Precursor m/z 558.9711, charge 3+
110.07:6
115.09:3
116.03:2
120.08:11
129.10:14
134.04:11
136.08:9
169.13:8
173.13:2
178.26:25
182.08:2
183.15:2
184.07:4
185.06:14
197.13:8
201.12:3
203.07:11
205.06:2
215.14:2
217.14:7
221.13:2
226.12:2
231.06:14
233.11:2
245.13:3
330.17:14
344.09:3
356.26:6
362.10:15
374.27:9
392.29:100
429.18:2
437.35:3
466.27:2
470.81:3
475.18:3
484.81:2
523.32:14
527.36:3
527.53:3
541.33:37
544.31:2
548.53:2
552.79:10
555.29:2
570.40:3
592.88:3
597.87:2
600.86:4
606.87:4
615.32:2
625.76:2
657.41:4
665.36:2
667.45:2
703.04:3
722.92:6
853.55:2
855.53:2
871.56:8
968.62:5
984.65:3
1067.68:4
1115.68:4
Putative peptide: DDMISTLKKISIPVD, 90%
Monoisotopic mass: 1673.8910 Da | Bonds covered: 6 of 14 | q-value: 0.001 | From protein: T-complex protein 1 subunit gamma (CCT3, P49368) | Location: 131-145 | Taxon: Homo sapiens | Order taken from the database: S5-I12
Assigned peaks:
y1: 134.04
y2: 233.11
y3: 330.17
y11^2: 600.86
y12^2: 657.41
y13^2: 722.92
b2: 231.06
b3: 362.10
b4: 475.18
y1-H2O: 116.03
b3-H2O: 344.09
a2: 203.07

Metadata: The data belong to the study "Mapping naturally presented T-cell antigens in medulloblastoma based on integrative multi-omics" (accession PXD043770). In terms of species, the sample is from Homo sapiens. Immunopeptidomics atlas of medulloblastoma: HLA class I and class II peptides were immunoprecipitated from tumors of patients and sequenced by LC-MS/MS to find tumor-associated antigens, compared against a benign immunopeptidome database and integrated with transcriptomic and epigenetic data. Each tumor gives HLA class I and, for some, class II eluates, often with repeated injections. The sample: material: brain tumor tissue; clinical group: medulloblastoma; extract: HLA class II immunoprecipitation (Tü39 and L243). These are peptides measured without any protease digest. Data were collected with HCD fragmentation on Orbitrap Fusion Lumos.